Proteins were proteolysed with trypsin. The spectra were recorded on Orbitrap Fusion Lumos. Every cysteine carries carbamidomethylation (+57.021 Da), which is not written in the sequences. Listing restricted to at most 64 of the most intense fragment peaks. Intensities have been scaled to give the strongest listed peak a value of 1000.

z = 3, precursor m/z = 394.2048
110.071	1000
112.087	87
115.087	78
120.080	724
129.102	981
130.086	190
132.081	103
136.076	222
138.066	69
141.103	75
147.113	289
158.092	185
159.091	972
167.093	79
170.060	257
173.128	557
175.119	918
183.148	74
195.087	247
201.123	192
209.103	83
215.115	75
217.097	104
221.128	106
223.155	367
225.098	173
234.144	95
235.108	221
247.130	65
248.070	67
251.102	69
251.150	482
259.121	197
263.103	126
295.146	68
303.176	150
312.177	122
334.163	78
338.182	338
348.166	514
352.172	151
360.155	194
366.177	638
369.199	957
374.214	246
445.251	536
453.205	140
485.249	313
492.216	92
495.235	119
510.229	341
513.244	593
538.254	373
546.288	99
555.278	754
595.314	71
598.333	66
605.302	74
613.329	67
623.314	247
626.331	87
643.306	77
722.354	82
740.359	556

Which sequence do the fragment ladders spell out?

Precursor m/z 394.2048, charge 3+, neutral mass 1179.593 Da.

y series | from C-terminus | start H2O + H+ (19.018):
y1 175.119: +156.101 = R
y2 312.177: +137.058 = H
y3 369.199: +57.022 = G
y4 555.278: +186.079 = W
Remaining mass between the last y ion and MH+: 625.32 = an unresolved gap

The b ions, taken from the N-terminus, build up from a proton (1.007):
b2 251.150: +250.143 = maybe H + L/I; order not shown
b3 366.177: +115.027 = D
b4 513.244: +147.067 = F
b5 626.331: +113.087 = L/I

The steps fix [gap 250.143]DFLWGHR, where a mass stands for residues that they leave open. L is written for L/I.

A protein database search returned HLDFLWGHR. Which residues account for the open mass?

250.143 Da is HL, whose residues add up to 250.143.
Whole peptide: calculated 1179.594 Da, measured 1179.593.

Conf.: near certain
Identified fragments:
mz,ion
110.071,imm. H
112.087,imm. R-NH3
120.080,imm. F
158.092,y1-NH3
159.091,imm. W
167.093,GH-CO internal
175.119,y1
195.087,GH internal
223.155,a2
235.108,DF-CO internal
251.150,b2
263.103,DF internal
312.177,y2
338.182,a3
348.166,b3-H2O
352.172,y3-NH3
366.177,b3
369.199,y3
485.249,a4
495.235,b4-H2O
513.244,b4
538.254,y4-NH3
555.278,y4
598.333,a5
626.331,b5
Probably mixed in: HSVADLLAAAGR, charge 3, m/z 394.22; its peaks: b2 225.098, y3 303.176, y4 374.214, y5 445.251, b5 510.229, b6 623.314